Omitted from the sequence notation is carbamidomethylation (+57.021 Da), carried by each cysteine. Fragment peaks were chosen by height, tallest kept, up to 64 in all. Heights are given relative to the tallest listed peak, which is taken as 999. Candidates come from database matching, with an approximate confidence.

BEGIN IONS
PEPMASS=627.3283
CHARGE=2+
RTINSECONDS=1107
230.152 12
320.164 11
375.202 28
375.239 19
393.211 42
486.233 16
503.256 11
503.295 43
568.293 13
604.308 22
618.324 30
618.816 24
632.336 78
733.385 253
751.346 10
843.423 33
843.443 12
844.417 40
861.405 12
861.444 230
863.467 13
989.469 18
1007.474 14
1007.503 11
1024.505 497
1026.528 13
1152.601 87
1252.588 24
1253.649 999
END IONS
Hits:
- TKYQTEQSLR	99%
PTMs: none; Chemical formula: C53H88N16O19; Share of listed intensity explained: 95%; Bond coverage: 7 of 9; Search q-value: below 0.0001
Ions assigned:
| m/z | ion |
|---|---|
| 230.152 | b2 |
| 375.202 | b3-H2O |
| 375.239 | y3 |
| 393.211 | b3 |
| 503.256 | b4-H2O |
| 503.295 | y4 |
| 568.293 | y9-NH3 2+ |
| 604.308 | b5-H2O |
| 618.324 | precursor-H2O 2+ |
| 618.816 | precursor-NH3 2+ |
| 632.336 | y5 |
| 733.385 | y6 |
| 843.423 | y7-H2O |
| 844.417 | y7-NH3 |
| 861.405 | b7-H2O |
| 861.444 | y7 |
| 1007.474 | y8-NH3 |
| 1024.505 | y8 |
| 1152.601 | y9 |
| 1253.649 | precursor |

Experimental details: The sample originates from Chryseobacterium nematophagum. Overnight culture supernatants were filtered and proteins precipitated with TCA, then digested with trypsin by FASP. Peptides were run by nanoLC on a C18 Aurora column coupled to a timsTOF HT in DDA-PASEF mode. Recorded for this sample: material: culture supernatant (secreted proteins); genotype: wild type; time: overnight culture; extract: TCA precipitation. Proteins were subjected to digestion with trypsin. MS instrument: timsTOF HT.